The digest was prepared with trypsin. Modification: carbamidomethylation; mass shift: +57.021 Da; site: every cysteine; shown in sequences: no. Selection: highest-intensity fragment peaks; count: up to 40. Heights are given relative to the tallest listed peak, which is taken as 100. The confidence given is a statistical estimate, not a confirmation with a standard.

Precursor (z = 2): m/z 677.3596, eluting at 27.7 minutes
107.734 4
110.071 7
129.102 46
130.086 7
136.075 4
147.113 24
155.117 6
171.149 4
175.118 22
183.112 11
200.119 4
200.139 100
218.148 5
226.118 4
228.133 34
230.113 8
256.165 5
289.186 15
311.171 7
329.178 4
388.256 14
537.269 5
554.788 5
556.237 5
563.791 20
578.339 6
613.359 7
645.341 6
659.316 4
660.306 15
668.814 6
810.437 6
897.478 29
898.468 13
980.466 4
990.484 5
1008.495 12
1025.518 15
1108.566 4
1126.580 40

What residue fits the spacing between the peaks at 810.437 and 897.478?
The gap comes to 87.041. The residue that fits is serine (S), residue mass 87.032.

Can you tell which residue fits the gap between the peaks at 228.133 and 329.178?
The two peaks differ by 101.045; this matches threonine (T), residue mass 101.048.

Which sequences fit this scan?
{"NITQSGDHIVAAK": "very strong"}

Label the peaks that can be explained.
147.113	y1
218.148	y2
289.186	y3
388.256	y4
810.437	y8
897.478	y9
1025.518	y10
1126.580	y11
563.791	y11++
228.133	b2
329.178	b3
129.102	y1-H2O
130.086	y1-NH3
1008.495	y10-NH3
1108.566	y11-H2O
554.788	y11-H2O++
311.171	b3-H2O
200.139	a2
230.113	internal TQ
110.071	imm H